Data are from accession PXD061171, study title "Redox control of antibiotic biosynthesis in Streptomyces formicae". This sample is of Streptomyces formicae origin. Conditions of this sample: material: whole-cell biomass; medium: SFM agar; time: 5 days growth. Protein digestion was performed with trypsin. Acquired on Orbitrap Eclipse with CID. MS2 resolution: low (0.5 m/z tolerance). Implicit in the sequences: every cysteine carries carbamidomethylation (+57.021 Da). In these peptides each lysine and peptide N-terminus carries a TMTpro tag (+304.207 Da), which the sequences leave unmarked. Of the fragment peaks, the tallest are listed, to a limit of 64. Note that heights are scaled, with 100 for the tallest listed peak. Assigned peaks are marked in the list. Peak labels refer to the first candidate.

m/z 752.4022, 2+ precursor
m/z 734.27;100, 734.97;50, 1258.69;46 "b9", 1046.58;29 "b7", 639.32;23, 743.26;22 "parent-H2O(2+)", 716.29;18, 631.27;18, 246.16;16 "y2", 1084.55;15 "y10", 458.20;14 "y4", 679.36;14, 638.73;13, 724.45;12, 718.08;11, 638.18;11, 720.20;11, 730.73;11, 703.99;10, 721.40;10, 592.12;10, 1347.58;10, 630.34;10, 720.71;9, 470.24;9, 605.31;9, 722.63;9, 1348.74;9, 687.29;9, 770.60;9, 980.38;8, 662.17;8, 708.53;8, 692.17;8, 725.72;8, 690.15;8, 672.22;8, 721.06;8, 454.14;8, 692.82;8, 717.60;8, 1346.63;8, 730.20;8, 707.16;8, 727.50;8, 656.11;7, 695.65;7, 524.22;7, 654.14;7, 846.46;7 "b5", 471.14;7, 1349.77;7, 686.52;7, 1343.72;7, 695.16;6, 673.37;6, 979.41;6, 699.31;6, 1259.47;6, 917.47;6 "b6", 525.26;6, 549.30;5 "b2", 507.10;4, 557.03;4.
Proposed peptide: DELLAAEPDAR
Certainty: firm
Alternatives: none found
Modifications: only the fixed ones
Molecular formula: C58[13C]7H107N15[15N]2O23
Mass error: -0.2 ppm
Explained intensity: 20%
Backbone bonds with an ion: 6 of 10
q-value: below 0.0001
Protein's organism: Streptomyces formicae
Stretches of unproven order: L3-A5, P8-D9, A10-R11